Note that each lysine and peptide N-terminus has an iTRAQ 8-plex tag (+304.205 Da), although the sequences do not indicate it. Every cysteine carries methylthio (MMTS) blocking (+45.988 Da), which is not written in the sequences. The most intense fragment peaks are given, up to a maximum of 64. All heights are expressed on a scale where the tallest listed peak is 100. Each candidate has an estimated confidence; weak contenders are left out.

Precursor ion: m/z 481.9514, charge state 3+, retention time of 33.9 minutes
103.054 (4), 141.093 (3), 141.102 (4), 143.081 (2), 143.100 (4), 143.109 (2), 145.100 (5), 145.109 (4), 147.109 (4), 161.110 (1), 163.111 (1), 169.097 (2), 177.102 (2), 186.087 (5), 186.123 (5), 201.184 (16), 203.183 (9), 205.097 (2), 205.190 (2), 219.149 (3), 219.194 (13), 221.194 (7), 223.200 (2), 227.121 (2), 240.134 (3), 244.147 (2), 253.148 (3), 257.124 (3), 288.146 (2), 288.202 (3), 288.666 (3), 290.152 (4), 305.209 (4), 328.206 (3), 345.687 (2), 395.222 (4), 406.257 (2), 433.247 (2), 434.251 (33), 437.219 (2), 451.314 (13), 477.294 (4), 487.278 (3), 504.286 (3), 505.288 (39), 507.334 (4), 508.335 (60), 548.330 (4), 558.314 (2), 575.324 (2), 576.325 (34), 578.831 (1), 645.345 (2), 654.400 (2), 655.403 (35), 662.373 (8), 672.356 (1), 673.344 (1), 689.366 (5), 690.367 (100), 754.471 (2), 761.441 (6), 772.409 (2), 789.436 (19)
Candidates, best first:
1. EAANVFGK [0.99]
Chemical formula: C51[13C]14H106N16[15N]2O18
Monoisotopic mass: 1442.8343 Da
Precursor error: -1.3 ppm
Cleavages seen: 7 of 7
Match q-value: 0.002
Neutral mass: 1442.832 Da
Annotated peaks: int. AA = 143.081, int. FG-CO = 177.102, int. AN = 186.087, int. FG = 205.097, int. AAN = 257.124, whole tag = 305.209, y3^2 = 328.206, a1 = 406.257, b1 = 434.251, y1 = 451.314, a2 = 477.294, b2-H2O = 487.278, b2 = 505.288, y2 = 508.335, a3 = 548.330, b3-H2O = 558.314, b3 = 576.325, y3 = 655.403, a4 = 662.373, b4-H2O = 672.356, b4-NH3 = 673.344, b4 = 690.367, y4 = 754.471, a5 = 761.441, b5-NH3 = 772.409, b5 = 789.436

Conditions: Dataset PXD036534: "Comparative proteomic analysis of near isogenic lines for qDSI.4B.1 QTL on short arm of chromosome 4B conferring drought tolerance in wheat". The material is from Triticum aestivum. The sample: strain: near-isogenic line pair qDSI.4B.1-8; material: flag leaf; time: 7 days after anthesis; fraction: 8. The digestion used trypsin. MS used: Q Exactive HF.